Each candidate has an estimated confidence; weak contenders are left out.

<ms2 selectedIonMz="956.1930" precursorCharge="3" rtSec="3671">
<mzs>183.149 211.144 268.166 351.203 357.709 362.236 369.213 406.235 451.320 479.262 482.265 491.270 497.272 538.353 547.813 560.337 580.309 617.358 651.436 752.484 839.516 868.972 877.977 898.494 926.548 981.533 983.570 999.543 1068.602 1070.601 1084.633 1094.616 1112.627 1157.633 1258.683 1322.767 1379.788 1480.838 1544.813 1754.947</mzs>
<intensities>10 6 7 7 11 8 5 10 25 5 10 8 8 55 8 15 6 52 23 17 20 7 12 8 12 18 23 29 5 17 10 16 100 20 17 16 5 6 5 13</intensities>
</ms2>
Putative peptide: (+304.21)-GPTGPPSTLPLGTQTSSGSSTLSK(+304.21)
Probability: 99%
Competing matches: none close
PTMs: a TMTpro tag on the N-terminus and a TMTpro tag on K24 | Chemical formula: C111[13C]14H210N28[15N]4O43 | Calculated mass: 2865.5581 Da | Cleavages seen: 19 of 23 | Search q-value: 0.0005 | Measured neutral mass: 2865.557 Da | Order not fixed by the main ion series: P2-T3, P5-S7, P10-L11
Peaks accounted for: [(451.32, "y1"), (538.35, "y2"), (651.44, "y3"), (752.48, "y4"), (839.52, "y5"), (926.55, "y6"), (983.57, "y7"), (1070.60, "y8"), (1157.63, "y9"), (1258.68, "y10"), (1544.81, "y13"), (1754.95, "y15"), (877.98, "y15++"), (362.24, "b1"), (560.34, "b3"), (617.36, "b4"), (898.49, "b7"), (999.54, "b8"), (1112.63, "b9"), (1322.77, "b11"), (1379.79, "b12"), (1480.84, "b13"), (868.97, "y15-H2O++"), (981.53, "b8-H2O"), (1094.62, "b9-H2O"), (1084.63, "a9"), (183.15, "int(LP-CO)"), (211.14, "int(LP)"), (268.17, "int(PLG)"), (369.21, "int(PLGT)"), (497.27, "int(PLGTQ)")]

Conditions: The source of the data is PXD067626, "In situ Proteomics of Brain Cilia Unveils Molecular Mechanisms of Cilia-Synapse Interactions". Organism of origin: Mus musculus. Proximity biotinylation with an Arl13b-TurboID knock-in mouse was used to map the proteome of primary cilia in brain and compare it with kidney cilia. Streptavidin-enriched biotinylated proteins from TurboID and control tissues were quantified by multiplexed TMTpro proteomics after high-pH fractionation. The sample: extract: streptavidin-enriched biotinylated proteins; fraction: fraction 9. Proteolytic enzyme: trypsin. Peptides were fragmented with HCD.